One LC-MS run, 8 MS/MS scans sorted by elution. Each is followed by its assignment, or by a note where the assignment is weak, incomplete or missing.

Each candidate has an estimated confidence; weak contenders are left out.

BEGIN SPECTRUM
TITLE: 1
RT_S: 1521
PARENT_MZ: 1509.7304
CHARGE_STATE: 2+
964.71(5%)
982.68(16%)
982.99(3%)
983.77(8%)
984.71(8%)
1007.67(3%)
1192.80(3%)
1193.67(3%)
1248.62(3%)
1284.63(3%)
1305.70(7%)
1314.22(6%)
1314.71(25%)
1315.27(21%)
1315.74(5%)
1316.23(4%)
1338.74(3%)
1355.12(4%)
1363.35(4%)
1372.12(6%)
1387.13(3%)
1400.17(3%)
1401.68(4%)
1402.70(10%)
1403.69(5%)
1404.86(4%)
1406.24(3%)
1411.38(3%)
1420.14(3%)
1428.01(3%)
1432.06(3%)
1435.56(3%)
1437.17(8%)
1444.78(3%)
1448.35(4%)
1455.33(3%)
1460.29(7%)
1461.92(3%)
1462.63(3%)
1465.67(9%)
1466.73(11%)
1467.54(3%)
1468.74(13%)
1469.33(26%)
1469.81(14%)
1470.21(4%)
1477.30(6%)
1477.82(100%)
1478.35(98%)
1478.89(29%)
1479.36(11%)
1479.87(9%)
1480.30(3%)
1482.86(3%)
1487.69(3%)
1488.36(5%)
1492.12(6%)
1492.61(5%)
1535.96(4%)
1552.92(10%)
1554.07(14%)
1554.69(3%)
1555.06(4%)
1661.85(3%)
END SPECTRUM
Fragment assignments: 982.68 = y9 | 1338.74 = y13 | 1552.92 = y15 +LT | 1465.67 = b12 | 964.71 = y9-H2O | 1535.96 = y15-NH3 | 1661.85 = b14-H2O
Match: M(+15.99)KDNEEREQSSDLTPSGDVSPVKPLSR at M+1, 0.90
Modifications: oxidation on M1
Explained intensity: 8%
Cleavages seen: 3 of 26
Source protein: Microprocessor complex subunit DGCR8 (DGCR8, Q8WYQ5)

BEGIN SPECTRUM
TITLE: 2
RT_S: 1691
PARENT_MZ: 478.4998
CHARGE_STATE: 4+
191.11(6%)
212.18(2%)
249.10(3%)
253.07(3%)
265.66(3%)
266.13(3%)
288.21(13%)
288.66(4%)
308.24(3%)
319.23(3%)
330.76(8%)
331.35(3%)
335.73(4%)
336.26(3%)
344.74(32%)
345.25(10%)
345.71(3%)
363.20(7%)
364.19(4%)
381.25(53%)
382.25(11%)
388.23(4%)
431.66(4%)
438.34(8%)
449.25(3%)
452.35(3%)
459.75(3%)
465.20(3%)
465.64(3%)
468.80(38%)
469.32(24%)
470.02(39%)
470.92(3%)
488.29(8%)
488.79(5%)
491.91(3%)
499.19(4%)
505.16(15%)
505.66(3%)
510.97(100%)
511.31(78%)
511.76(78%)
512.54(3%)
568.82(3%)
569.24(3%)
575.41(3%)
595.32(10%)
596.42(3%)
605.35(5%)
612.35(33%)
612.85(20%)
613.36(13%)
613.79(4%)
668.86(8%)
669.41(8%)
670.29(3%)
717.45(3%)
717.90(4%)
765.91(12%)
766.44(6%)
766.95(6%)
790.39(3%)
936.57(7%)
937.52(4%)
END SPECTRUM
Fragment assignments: 438.34 = y3 +YKK | 936.57 = y7 | 468.80 = y7 2+ | 568.82 = y9 2+ +SI | 717.45 = y12 2+ +PLS | 765.91 = y13 2+ +P | 510.97 = y13 3+ | 595.32 = y15 3+ +HD | 266.13 = b2 +KH | 381.25 = b3 +D | 488.29 = b9 2+ | 505.16 = y13-H2O 3+ | 363.20 = b3-H2O | 344.74 = b6 2+ or y5 2+ | 612.35 = y10 2+ or b11 2+ | 382.25 = b3 isotope | 937.52 = y7 isotope
Match: KHDPPLSSIPC(+47.98)LHYKK, 0.80

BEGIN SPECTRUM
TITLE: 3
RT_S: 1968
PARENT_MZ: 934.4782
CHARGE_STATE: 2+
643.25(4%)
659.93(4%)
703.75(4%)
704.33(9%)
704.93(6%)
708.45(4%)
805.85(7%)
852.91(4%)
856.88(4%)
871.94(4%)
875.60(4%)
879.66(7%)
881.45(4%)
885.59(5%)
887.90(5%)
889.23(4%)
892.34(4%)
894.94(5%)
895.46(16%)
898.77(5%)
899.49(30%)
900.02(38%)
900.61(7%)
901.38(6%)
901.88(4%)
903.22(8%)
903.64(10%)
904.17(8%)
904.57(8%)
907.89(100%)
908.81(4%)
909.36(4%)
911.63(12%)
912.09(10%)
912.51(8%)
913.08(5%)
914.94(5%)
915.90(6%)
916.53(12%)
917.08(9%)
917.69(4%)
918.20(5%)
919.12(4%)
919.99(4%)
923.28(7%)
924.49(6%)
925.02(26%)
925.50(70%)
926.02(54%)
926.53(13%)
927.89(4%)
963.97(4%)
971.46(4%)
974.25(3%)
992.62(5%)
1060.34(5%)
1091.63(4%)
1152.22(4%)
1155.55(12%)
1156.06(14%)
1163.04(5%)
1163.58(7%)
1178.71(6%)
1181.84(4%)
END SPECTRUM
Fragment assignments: 992.62 = y8 | 1091.63 = y9 +V | 1178.71 = y10 +S | 971.46 = b9-NH3 | 925.02 = precursor-H2O 2+
Match: QETSDKSVIELQQYAK at M+1, 0.50

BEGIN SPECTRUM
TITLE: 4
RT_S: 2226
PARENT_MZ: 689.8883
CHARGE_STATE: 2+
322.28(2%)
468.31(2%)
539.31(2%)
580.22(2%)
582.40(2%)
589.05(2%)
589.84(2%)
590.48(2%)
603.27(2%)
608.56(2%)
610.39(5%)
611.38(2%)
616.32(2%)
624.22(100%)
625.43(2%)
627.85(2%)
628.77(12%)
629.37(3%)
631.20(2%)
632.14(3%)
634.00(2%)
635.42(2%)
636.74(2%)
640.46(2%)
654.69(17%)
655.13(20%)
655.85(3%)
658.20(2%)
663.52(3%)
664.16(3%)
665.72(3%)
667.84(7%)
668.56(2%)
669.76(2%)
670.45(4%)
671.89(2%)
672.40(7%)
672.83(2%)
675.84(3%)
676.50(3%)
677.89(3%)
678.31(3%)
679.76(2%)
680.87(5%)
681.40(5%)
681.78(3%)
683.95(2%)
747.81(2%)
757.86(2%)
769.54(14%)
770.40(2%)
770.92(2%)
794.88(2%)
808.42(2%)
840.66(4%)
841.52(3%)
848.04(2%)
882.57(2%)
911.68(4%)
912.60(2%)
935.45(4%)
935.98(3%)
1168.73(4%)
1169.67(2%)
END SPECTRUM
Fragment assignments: 672.40 = y7 | 769.54 = y8 +P | 840.66 = y9 +A | 911.68 = y10 +A | 1168.73 = y13 +GAE | 468.31 = b5 | 539.31 = b6 +A | 610.39 = b7 +A | 611.38 = b7 isotope | 770.40 = y8 isotope | 912.60 = y10 isotope | 1169.67 = y13 isotope
Match: PLGAEAAPGALGQVK, 0.65

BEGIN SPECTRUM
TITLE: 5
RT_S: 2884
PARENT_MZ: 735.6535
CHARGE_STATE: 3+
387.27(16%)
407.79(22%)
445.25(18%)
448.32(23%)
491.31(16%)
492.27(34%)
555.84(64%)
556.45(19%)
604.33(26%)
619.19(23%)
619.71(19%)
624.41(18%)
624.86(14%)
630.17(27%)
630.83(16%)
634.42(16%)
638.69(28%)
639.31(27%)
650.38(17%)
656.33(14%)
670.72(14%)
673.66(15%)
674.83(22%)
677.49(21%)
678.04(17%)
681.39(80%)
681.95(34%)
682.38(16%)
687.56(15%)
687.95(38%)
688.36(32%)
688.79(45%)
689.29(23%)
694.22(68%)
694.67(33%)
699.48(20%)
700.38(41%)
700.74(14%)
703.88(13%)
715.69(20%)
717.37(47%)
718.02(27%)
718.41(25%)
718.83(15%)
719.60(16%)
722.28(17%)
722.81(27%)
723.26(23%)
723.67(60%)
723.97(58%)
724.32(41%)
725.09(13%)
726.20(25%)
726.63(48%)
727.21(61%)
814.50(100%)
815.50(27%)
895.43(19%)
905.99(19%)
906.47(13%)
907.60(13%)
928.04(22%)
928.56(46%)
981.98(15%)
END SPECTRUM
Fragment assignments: 717.37 = y6 | 814.50 = y7 +P | 928.56 = y8 +N | 639.31 = b11 2+ | 630.17 = y5 or b11-H2O 2+ | 815.50 = y7 isotope
Match: IM(+31.99)GFDFC(+57.02)VSSTNPSEQEPK, 0.35

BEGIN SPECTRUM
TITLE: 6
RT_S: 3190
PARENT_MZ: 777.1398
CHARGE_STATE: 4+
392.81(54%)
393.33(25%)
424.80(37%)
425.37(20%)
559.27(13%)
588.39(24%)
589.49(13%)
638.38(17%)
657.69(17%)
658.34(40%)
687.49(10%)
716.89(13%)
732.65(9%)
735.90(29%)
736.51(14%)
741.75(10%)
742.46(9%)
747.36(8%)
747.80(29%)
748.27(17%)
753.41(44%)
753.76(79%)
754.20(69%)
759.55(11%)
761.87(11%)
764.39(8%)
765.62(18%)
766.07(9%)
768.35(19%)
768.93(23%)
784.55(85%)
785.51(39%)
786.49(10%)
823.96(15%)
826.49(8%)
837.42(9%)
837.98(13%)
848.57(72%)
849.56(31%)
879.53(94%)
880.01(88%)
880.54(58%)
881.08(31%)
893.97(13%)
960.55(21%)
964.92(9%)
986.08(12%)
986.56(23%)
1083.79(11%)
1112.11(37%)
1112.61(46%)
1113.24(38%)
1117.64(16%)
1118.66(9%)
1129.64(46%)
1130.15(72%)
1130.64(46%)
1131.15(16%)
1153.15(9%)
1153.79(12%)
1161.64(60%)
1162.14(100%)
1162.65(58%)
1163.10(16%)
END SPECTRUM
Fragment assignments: 425.37 = y3 +LHR | 588.39 = y4 +Y | 687.49 = y5 +V | 784.55 = y6 +P | 392.81 = y6 2+ | 764.39 = y13 2+ | 837.42 = y14 2+ +M(+15.99) | 893.97 = y15 2+ +I | 1129.64 = y19 2+ | 753.76 = y19 3+ | 638.38 = b6 | 848.57 = b8 +PL | 424.80 = b8 2+ | 1117.64 = b11 +PDG | 1083.79 = b19 2+ | 1112.11 = b20 2+ +G | 1161.64 = b21 2+ +V | 785.51 = y6 isotope | 849.56 = b8 isotope | 1118.66 = b11 isotope
Match: GRPPTEPLPDGW(+15.99)IM(+15.99)TFHNSGVPVYLHR, 0.60; else GRPPTEPLPDGW(+15.99)IMTFH(+15.99)NSGVPVYLHR, 0.10

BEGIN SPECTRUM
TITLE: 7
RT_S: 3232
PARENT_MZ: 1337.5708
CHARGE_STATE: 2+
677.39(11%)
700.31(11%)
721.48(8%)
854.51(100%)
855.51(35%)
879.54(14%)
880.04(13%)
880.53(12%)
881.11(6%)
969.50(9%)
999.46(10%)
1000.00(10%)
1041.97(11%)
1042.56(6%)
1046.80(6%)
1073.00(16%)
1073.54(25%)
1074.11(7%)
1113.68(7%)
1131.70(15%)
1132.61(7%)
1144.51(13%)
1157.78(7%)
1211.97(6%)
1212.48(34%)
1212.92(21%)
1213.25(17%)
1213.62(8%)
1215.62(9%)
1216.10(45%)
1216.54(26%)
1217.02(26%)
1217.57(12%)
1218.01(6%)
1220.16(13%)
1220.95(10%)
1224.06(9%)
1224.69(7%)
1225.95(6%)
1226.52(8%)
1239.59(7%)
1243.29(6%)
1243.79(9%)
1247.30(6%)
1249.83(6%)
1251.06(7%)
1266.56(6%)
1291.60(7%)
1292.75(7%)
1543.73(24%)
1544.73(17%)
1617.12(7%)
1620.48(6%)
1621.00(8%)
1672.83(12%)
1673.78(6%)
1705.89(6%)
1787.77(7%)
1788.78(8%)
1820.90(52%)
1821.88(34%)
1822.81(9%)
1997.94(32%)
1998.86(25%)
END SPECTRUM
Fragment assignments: 700.31 = y6 | 854.51 = y8 +PG | 969.50 = y9 +D | 1543.73 = y15 | 1672.83 = y16 +E | 1787.77 = y17 +D | 1997.94 = y19 +PL | 999.46 = y19 2+ | 1073.00 = y20 2+ +F | 677.39 = b6 | 1131.70 = b10 | 1705.89 = b16 | 1820.90 = b17 +D | 1226.52 = y12-H2O | 1249.83 = y23-H2O 2+ | 1113.68 = b10-H2O | 855.51 = y8 isotope | 1132.61 = b10 isotope | 1544.73 = y15 isotope | 1673.78 = y16 isotope | 1788.78 = y17 isotope | 1821.88 = b17 isotope | 1998.86 = y19 isotope
Match: SAELEFPLDEPDSM(+15.99)GADPGPPDEKD, 0.90
Modifications: oxidation on M14
Explained intensity: 49%
Cleavages seen: 8 of 24
Source protein: Microprocessor complex subunit DGCR8 (DGCR8, Q8WYQ5)

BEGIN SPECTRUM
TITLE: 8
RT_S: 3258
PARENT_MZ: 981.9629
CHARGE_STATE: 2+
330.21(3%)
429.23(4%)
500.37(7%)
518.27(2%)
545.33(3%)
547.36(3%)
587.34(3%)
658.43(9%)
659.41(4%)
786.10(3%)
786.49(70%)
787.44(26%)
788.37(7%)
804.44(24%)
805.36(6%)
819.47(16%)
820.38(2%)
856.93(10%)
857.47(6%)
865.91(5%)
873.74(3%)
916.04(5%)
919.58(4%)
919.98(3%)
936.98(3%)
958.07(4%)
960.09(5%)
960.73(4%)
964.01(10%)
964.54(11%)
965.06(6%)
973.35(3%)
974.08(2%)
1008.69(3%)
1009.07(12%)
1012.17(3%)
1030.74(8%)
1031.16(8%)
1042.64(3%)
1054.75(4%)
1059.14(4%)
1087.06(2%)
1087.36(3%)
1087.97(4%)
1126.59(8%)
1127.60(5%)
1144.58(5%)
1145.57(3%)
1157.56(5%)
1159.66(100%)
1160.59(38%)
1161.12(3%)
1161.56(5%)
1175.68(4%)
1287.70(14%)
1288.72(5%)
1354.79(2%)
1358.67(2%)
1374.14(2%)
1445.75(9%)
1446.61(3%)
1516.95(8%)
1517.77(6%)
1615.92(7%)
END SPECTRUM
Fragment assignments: -
Match: no reliable match

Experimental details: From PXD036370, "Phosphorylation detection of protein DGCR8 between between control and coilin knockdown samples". Sample: Homo sapiens. The study identifies and quantifies phosphorylated peptides of the protein DGCR8 in control cells and in cells with coilin knocked down. DGCR8 was isolated as a band on an SDS-PAGE gel, digested in the gel and analysed by LC-MS/MS. There is one run per condition. The sample: material: DGCR8 protein gel band; genotype: coilin knockdown; extract: in-gel tryptic digest. The protease used was trypsin. These are CID spectra acquired on Orbitrap Fusion. Fragment m/z values are accurate only to about 0.5.